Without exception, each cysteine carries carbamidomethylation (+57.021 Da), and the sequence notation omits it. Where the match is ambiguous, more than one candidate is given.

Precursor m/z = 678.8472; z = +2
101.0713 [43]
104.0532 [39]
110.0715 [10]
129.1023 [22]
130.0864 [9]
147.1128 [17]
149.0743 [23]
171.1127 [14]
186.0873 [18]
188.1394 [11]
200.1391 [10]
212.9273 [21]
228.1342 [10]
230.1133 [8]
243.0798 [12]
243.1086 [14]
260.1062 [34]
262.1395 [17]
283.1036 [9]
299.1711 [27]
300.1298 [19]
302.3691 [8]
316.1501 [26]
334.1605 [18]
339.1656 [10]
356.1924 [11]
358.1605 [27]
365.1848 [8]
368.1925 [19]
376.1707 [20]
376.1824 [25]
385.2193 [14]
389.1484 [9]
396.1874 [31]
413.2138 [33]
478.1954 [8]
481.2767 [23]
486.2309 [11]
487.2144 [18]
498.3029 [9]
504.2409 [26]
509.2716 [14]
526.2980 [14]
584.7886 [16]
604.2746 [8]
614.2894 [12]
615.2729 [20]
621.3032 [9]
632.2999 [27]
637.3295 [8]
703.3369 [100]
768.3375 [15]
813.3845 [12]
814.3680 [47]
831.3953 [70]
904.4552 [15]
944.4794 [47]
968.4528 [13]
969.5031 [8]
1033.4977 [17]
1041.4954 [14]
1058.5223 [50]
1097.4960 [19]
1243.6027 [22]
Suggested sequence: IGQNLQAQQNDK [high]
Modifications: none
Molecular formula: C55H93N19O21
Precursor mass error: +0.4 ppm
Backbone bonds with an ion: 11 of 11
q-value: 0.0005
Assigned peaks:
| m/z | ion |
|---|---|
| 147.11 | y1 |
| 262.14 | y2 |
| 376.18 | y3 |
| 504.24 | y4 |
| 632.30 | y5 |
| 703.34 | y6 |
| 831.40 | y7 |
| 944.48 | y8 |
| 1058.52 | y9 |
| 1243.60 | y11 |
| 171.11 | b2 |
| 299.17 | b3 |
| 413.21 | b4 |
| 526.30 | b5 |
| 129.10 | y1-H2O |
| 130.09 | y1-NH3 |
| 486.23 | y4-H2O |
| 487.21 | y4-NH3 |
| 614.29 | y5-H2O |
| 615.27 | y5-NH3 |
| 813.38 | y7-H2O |
| 814.37 | y7-NH3 |
| 1041.50 | y9-NH3 |
| 584.79 | y10-H2O^2 |
| 396.19 | b4-NH3 |
| 509.27 | b5-NH3 |
| 637.33 | b6-NH3 |
| 385.22 | a4 |
| 498.30 | a5 |
| 186.09 | internal GQ |
| 200.14 | internal NL-CO |
| 228.13 | internal NL |
| 243.11 | internal QN |
| 300.13 | internal GQN |
| 356.19 | internal QNL |
| 101.07 | Q immonium |

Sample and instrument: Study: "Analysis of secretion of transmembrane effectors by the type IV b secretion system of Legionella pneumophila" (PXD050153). Taxonomy: Legionella pneumophila. Proteins were cut into peptides with trypsin. Instrument: Q Exactive, HCD.